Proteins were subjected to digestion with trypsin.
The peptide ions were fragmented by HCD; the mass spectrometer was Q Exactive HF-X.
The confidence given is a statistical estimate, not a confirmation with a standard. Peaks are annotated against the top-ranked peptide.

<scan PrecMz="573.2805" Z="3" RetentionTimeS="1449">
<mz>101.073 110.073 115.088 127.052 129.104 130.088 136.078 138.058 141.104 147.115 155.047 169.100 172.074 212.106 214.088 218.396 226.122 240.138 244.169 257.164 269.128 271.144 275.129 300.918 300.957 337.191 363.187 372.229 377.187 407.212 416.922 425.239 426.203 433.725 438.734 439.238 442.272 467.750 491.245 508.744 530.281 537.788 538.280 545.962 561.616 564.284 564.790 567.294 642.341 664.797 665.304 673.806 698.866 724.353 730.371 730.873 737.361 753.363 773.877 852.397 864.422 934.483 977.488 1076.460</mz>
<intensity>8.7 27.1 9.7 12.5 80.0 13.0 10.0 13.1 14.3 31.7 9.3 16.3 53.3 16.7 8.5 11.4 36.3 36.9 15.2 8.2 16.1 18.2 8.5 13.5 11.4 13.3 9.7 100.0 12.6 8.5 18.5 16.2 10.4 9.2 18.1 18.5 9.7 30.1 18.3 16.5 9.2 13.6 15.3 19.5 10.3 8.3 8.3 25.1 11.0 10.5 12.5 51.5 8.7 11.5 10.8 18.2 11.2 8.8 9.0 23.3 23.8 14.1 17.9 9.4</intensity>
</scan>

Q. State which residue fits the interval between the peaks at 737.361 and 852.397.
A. The residue mass of aspartate (D) is 115.027, which matches the gap of 115.036.

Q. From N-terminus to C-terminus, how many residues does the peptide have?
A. Its length is 15 residues.

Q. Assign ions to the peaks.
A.
147.115 → y1 +K
372.229 → y3 +PQ
737.361 → y6 +YSD
852.397 → y7 +D
724.353 → y12²⁺
773.877 → y13²⁺ +V
172.074 → b2 +GN
271.144 → b3 +V
753.363 → b7
377.187 → b7²⁺
433.725 → b8²⁺ +I
491.245 → b9²⁺ +D
673.806 → b12²⁺ +YSD
129.104 → y1-H2O
130.088 → y1-NH3
257.164 → y2-H2O
155.047 → b2-NH3
664.797 → b12-H2O²⁺
665.304 → b12-NH3²⁺
101.073 → imm. Q
110.073 → imm. H
136.078 → imm. Y

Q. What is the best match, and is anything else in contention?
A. GNVAHHHIDYSDPQK
Match confidence: 0.99

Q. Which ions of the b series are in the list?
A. b2, b3, b7, b8, b9 and b12.

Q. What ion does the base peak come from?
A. Ion: y3. m/z: 372.229. Corresponds to the last 3 residues (PQK), charge 1+.

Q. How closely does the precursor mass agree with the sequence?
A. We calculate m/z 573.2729, so the error is +13.3 ppm.

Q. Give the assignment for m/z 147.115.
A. It is y1 at m/z 147.115: the last residue (K), charge 1+.